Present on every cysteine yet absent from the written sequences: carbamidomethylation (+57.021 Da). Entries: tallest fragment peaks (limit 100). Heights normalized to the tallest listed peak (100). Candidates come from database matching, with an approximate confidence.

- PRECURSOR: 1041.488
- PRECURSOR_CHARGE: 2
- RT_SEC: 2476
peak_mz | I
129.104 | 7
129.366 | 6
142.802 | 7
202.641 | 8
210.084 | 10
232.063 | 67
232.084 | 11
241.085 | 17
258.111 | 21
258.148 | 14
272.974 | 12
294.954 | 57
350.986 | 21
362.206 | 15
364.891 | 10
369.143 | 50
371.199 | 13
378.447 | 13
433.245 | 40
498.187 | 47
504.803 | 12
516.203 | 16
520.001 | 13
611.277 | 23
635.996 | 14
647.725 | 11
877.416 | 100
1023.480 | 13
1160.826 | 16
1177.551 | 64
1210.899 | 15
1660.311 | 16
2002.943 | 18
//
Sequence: EEQEILYHYPMSEASQK 90%
Mods: none
Calculated monoisotopic mass: 2080.9412 Da
Share of listed intensity explained: 55%
Backbone bonds with an ion: 5 of 16
Source protein: Protein inturned (INTU, Q9ULD6)
Taxon: Homo sapiens
Residues whose order the peaks leave open: E1-E4, I5-Y7, H8-Y9, P10-E13, S15-K17
Fragment assignments: y1-H2O 129.104, b2-H2O 241.085, internal EQ 258.111, y2-NH3 258.148, y3 362.206, b3-H2O 369.143, internal QEI 371.199, y4 433.245, b4-H2O 498.187, b4 516.203, b5-H2O 611.277, y8 877.416, y10 1177.551

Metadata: The sample under study is from Homo sapiens. Cleavage enzyme: trypsin. The technique used to fragment the peptides was HCD.